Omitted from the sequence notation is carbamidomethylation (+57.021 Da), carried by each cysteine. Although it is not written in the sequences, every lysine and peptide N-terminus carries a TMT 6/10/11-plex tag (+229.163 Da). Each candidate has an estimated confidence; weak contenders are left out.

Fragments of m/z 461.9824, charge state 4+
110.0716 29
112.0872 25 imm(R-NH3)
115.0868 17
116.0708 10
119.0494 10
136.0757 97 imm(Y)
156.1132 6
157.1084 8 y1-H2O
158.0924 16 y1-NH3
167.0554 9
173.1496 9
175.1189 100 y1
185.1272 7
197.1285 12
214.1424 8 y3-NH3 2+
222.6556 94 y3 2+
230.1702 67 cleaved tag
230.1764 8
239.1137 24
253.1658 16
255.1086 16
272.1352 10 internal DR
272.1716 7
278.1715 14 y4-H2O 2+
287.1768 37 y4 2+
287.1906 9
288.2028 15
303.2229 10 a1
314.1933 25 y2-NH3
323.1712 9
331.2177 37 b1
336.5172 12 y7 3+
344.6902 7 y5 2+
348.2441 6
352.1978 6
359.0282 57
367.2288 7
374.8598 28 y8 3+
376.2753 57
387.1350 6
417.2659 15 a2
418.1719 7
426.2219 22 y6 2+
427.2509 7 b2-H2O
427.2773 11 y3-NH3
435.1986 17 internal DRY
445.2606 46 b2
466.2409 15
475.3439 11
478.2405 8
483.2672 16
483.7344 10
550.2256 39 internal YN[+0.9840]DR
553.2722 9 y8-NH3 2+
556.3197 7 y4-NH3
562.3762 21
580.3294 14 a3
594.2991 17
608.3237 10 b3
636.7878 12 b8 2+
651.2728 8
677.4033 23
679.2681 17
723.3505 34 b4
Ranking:
1) TNYN[+0.9840]DRYDEIRR [high, 98%]
Monoisotopic mass: 1843.9016 Da
Error: -0.6 ppm
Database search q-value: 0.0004
Protein: Large ribosomal subunit protein eL8 (RPL7A, P62424)
Position in protein: 224-235
Stretches of unproven order: I10-R11

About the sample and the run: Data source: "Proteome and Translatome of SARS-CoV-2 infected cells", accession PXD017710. Material from Homo sapiens was analysed. Sample conditions: run type: fraction series; material: cells; fraction: 2. Peptides were produced with trypsin as the protease. Which instrument and fragmentation? Q Exactive HF and HCD.